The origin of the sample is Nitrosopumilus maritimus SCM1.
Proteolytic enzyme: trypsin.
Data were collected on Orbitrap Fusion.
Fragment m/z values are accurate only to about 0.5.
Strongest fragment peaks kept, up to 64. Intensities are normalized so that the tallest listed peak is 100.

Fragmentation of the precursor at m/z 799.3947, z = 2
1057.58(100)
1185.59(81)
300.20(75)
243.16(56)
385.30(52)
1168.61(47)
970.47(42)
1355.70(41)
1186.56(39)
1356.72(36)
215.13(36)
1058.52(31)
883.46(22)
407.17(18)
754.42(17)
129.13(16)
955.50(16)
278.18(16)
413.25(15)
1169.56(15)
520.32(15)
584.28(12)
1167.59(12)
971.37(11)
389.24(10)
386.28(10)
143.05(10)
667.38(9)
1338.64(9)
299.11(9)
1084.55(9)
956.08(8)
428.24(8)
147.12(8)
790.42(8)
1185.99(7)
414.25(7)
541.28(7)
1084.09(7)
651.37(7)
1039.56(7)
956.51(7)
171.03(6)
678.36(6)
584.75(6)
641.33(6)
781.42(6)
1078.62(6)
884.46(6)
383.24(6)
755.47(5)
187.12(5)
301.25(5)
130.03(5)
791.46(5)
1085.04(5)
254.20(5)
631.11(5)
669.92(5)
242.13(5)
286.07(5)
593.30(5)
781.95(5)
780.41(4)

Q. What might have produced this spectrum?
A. IEGIQSSESFIEMK (high, 99%)

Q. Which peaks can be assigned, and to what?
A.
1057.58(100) y9
1185.59(81) y10
300.20(75) b3
243.16(56) b2
385.30(52) a4
1168.61(47) none
970.47(42) y8
1355.70(41) y12
1186.56(39) none
1356.72(36) y12 M+1
215.13(36) a2
1058.52(31) y9 M+1
883.46(22) y7
407.17(18) y3
754.42(17) y6
129.13(16) y1-H2O
955.50(16) none
278.18(16) y2
413.25(15) b4
1169.56(15) none
520.32(15) y4
584.28(12) y10-H2O 2+
1167.59(12) y10-H2O
971.37(11) y8 M+1
389.24(10) y3-H2O
386.28(10) none
143.05(10) none
667.38(9) y5
1338.64(9) y12-NH3
299.11(9) none
1084.55(9) none
956.08(8) none
428.24(8) none
147.12(8) y1
790.42(8) parent-H2O 2+
1185.99(7) none
414.25(7) none
541.28(7) b5
1084.09(7) none
651.37(7) none
1039.56(7) y9-H2O
956.51(7) none
171.03(6) none
678.36(6) y12 2+
584.75(6) none
641.33(6) none
781.42(6) none
1078.62(6) b10
884.46(6) y7 M+1
383.24(6) none
755.47(5) y6 M+1
187.12(5) none
301.25(5) none
130.03(5) none
791.46(5) none
1085.04(5) none
254.20(5) none
631.11(5) none
669.92(5) none
242.13(5) none
286.07(5) none
593.30(5) y10 2+
781.95(5) none
780.41(4) none

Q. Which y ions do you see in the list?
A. y1, y2, y3, y4, y5, y6, y7, y8, y9, y10 and y12.